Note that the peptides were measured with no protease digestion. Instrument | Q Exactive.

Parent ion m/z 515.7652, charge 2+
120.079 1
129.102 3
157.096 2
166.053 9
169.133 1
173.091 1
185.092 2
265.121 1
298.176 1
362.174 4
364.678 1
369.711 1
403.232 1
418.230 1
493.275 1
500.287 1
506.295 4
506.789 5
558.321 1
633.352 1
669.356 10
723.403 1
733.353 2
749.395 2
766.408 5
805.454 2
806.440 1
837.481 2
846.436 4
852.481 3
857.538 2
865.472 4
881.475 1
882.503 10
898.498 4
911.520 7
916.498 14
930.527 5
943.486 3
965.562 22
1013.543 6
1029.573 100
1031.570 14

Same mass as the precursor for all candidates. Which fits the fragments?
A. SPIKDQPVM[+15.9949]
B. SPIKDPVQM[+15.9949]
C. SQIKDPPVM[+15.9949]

A.

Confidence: confident, 99%
Annotated peaks: 166.053 y1; 265.121 y2; 362.174 y3; 733.353 y6; 846.436 y7; 943.486 y8; 185.092 b2; 298.176 b3; 669.356 b6; 766.408 b7; 865.472 b8; 157.096 a2; 837.481 a8